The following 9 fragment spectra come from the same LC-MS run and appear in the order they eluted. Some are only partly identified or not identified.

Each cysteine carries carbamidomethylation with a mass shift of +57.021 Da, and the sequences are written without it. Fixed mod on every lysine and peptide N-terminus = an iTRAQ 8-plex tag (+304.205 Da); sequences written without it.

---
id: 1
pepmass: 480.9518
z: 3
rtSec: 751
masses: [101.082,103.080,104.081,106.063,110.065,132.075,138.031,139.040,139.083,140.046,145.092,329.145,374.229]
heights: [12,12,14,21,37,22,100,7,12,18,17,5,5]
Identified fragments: none
Best candidate: not identified

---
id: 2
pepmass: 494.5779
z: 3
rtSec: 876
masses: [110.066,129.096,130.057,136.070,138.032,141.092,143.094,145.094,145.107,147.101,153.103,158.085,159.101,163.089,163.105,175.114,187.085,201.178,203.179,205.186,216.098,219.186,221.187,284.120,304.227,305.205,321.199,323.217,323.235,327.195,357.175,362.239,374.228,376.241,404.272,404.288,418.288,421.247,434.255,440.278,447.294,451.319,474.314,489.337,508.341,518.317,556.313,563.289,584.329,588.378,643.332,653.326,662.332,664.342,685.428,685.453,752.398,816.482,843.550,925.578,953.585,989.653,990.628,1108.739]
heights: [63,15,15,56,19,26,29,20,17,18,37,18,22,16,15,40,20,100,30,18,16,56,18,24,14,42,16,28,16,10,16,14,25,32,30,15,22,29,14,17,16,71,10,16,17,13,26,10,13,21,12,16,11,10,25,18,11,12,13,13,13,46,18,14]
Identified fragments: none
Best candidate: unassigned

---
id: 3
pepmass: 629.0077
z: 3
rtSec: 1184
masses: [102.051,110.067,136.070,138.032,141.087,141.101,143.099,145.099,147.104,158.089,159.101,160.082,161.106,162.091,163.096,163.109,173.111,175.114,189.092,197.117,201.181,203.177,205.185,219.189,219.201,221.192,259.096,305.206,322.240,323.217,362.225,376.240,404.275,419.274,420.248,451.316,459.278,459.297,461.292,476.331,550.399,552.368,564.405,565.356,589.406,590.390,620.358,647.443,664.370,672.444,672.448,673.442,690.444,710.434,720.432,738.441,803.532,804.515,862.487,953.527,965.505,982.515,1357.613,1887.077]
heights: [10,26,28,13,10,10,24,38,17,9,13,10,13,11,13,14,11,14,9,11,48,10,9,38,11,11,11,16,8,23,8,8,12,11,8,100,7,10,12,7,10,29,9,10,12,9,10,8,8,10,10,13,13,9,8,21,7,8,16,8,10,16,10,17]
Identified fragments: none
Best candidate: unassigned

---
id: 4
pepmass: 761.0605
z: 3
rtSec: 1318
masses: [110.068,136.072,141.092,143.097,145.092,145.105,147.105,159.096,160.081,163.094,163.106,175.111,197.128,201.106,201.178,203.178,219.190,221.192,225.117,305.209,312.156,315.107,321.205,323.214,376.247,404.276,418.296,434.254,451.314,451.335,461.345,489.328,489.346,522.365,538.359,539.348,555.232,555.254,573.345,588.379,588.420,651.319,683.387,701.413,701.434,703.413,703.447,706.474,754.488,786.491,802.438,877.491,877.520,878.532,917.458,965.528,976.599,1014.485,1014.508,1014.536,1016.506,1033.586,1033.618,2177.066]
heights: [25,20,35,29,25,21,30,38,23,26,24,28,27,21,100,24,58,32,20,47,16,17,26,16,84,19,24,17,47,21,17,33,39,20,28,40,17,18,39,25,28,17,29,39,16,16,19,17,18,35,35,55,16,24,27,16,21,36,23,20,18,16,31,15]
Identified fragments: none
Best candidate: unknown

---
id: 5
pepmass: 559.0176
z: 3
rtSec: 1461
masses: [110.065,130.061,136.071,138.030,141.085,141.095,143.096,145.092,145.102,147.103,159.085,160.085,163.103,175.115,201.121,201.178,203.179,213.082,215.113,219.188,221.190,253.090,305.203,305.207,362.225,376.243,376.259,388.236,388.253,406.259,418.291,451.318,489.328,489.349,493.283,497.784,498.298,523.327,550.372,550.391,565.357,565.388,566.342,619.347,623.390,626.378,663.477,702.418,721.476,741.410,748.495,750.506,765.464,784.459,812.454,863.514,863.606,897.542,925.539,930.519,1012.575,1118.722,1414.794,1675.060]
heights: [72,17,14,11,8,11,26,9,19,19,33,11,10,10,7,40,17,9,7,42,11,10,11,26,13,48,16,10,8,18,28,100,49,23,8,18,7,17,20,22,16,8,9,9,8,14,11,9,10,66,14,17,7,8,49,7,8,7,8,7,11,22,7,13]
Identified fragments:
451.318,y1
663.477,y3
750.506,y4
925.539,b6
1012.575,b7
626.378,b3-H2O
406.259,a1
897.542,a6
Best candidate: EPIPPSSVLK
Probability correct: 0.25
Not ruled out: another sequence or form 0.75

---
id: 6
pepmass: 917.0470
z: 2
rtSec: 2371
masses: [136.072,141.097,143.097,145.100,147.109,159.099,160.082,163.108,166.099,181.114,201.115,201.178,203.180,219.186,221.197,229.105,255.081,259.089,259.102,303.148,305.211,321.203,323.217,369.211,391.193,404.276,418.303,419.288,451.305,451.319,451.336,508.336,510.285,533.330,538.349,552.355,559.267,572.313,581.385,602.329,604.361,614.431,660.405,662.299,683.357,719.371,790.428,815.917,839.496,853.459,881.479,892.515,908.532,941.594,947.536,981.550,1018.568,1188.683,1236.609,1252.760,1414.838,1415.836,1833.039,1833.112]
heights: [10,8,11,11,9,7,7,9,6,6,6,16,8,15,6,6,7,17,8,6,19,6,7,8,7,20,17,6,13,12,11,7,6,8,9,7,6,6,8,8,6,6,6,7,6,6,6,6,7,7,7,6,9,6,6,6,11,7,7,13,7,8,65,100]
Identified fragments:
451.319,y1
538.349,y2
1252.760,y8
1415.836,y9
418.303,b1
660.405,b3-H2O
908.532,p-NH3++
1833.112,p
Best candidate: LYPVEILYSK
Probability correct: 0.35
Not ruled out: another sequence or form 0.65

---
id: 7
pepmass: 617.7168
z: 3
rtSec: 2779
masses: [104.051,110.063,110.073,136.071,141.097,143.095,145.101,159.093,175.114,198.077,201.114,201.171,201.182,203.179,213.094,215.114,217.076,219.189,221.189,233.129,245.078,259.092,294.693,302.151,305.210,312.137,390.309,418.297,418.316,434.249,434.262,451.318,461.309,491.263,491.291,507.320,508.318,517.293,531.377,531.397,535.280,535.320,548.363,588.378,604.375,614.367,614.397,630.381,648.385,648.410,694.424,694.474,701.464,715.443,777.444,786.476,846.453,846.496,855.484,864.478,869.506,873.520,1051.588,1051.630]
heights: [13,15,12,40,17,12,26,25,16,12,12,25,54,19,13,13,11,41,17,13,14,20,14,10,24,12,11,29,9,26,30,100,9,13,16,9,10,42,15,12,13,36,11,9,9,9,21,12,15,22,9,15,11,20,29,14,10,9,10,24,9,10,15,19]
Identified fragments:
451.318,y1
588.378,y2
294.693,y2++
701.464,y3
418.297,b1
531.377,b2
1051.588,b6
390.309,a1
110.073,H immonium
Best candidate: LLYLEDVLHK
Probability correct: 0.70
Not ruled out: another sequence or form 0.30

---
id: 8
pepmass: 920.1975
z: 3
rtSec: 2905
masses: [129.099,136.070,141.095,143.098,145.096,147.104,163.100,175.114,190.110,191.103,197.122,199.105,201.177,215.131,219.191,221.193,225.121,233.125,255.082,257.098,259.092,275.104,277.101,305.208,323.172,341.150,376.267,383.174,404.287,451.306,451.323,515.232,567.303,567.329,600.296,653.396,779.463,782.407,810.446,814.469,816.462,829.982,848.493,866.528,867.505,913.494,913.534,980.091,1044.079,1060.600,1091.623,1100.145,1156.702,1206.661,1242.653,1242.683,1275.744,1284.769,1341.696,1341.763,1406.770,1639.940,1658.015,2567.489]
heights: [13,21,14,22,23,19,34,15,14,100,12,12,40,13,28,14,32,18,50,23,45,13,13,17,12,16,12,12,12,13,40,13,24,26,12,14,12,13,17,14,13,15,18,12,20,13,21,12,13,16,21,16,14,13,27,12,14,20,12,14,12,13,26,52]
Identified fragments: none
Best candidate: no confident match

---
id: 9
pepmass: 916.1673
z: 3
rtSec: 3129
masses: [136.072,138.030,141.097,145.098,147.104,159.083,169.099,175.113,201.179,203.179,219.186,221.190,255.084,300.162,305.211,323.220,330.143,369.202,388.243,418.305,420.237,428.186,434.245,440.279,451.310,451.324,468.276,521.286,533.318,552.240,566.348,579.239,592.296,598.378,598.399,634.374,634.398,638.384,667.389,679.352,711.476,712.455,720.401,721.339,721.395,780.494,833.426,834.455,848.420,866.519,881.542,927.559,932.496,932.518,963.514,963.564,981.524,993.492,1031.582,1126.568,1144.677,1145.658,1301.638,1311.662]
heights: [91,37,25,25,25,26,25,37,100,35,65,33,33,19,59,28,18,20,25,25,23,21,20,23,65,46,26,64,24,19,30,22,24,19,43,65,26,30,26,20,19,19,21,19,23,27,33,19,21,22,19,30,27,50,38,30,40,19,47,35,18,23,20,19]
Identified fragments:
451.324,y1
598.378,y2
711.476,y3
927.559,y5
521.286,b2
634.374,b3
981.524,b6
963.514,b6-H2O
1126.568,b7-H2O
Best candidate: TDIPYSYVSVDQFSEIFK
Probability correct: 0.90
Theoretical neutral mass: 2745.4363 Da
Explained intensity: 18%

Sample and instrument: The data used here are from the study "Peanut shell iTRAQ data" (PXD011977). The sample was obtained from Arachis hypogaea. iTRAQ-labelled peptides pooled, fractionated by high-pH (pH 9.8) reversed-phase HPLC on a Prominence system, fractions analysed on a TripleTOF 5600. Recorded for this sample: run type: fraction series; material: shell; extract: high-pH reversed-phase peptide fraction; itraq channels: mixed treatment conditions. The digest was prepared with trypsin. For these measurements the instrument was TripleTOF 5600.